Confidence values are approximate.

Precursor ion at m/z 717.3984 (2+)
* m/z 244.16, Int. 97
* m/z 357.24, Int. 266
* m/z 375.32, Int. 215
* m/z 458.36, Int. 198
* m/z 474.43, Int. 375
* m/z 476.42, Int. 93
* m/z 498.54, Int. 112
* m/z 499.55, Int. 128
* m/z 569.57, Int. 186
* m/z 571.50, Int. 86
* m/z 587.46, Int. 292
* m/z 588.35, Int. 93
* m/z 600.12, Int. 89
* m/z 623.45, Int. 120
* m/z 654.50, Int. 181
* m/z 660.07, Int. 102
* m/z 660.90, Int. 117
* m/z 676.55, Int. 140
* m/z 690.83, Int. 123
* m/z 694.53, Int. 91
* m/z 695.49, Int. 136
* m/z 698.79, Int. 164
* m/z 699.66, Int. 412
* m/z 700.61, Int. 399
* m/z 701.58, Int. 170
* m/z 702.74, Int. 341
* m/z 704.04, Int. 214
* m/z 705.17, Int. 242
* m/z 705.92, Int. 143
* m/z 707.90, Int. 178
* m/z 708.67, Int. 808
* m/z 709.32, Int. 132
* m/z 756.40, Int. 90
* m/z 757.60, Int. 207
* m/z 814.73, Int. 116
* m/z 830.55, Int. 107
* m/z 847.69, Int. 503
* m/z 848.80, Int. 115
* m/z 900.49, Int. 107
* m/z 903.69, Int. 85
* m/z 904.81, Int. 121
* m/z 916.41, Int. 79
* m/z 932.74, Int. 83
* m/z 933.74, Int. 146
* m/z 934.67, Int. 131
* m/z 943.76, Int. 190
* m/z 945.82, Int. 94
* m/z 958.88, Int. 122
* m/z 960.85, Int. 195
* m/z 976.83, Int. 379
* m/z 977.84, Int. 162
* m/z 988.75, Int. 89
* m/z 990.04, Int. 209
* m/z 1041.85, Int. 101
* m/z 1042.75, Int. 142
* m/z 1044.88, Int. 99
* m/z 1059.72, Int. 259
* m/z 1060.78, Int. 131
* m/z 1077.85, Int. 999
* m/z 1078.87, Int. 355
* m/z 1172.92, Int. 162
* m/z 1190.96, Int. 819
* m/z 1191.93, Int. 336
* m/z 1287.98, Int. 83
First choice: NELTEFLLVLDK - 99%
Chemical formula: C66H108N14O21 | Calculated mass: 1432.7813 Da | Precursor mass error: +0.6 ppm | Matched intensity: 58% | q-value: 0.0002 | Residues the ladder does not order: N1-E2, L10-D11
Assignments: 244.16 (b2+); 357.24 (b3+); 375.32 (y3+); 458.36 (b4+); 474.43 (y4+); 569.57 (y5-H2O+ or b5-H2O+); 587.46 (y5+ or b5+); 700.61 (y6+); 701.58 (y6+ isotope); 708.67 (precursor-H2O++); 830.55 (b7-NH3+ or y7-NH3+); 847.69 (y7+); 848.80 (y7+ isotope); 976.83 (y8+); 977.84 (y8+ isotope); 1041.85 (b9-H2O+); 1042.75 (b9-NH3+); 1059.72 (b9+); 1060.78 (b9+ isotope); 1077.85 (y9+); 1078.87 (y9+ isotope); 1172.92 (b10+ or y10-H2O+); 1190.96 (y10+); 1191.93 (y10+ isotope); 1287.98 (b11+)

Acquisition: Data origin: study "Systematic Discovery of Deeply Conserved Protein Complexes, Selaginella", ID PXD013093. Sample: Selaginella moellendorffii. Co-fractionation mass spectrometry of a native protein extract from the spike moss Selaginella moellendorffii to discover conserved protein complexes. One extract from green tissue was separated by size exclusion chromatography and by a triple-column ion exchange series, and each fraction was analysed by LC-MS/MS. The sample: run type: fraction series; material: green tissue; extract: native protein extract, size exclusion chromatography; fraction: SEC fraction 06. The digestion used trypsin. Data acquired on Orbitrap Fusion Lumos. Fragment m/z values are accurate only to about 0.5.